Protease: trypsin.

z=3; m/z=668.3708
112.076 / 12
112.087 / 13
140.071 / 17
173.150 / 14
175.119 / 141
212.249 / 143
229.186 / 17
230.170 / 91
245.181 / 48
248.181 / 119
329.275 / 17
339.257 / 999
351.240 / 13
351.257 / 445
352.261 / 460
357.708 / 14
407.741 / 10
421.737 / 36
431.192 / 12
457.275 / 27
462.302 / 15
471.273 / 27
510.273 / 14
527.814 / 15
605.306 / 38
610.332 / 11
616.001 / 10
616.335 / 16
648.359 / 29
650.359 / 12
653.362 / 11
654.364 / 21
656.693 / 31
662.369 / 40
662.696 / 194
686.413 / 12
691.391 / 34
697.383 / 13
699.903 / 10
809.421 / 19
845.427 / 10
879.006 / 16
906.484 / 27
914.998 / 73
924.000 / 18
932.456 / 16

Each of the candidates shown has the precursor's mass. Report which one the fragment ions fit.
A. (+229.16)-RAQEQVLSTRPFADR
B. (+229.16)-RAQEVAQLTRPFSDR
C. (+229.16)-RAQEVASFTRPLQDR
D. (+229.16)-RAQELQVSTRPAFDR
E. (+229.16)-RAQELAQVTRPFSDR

A, i.e. (+229.16)-RAQEQVLSTRPFADR. b and y ion matches: 9 for A, 4 for B, 5 for C, 7 for D and 4 for E.

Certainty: almost certain, 99%
Annotated peaks: 662.696 (precursor-NH3^3+); 175.119 (y1); 230.170 (intact tag); 914.998 (b14^2+); 662.369 (precursor-H2O^3+); 605.306 (y5); 421.737 (b5^2+); 691.391 (b10-NH3^2+); 906.484 (b14-NH3^2+); 471.273 (b6^2+); 809.421 (y14^2+); 932.456 (y8-NH3); 527.814 (b7^2+); 357.708 (b4^2+); 112.087 (immonium R-NH3); 697.383 (b4-NH3); 431.192 (internal PFAD); 845.427 (y7-NH3); 699.903 (b10^2+)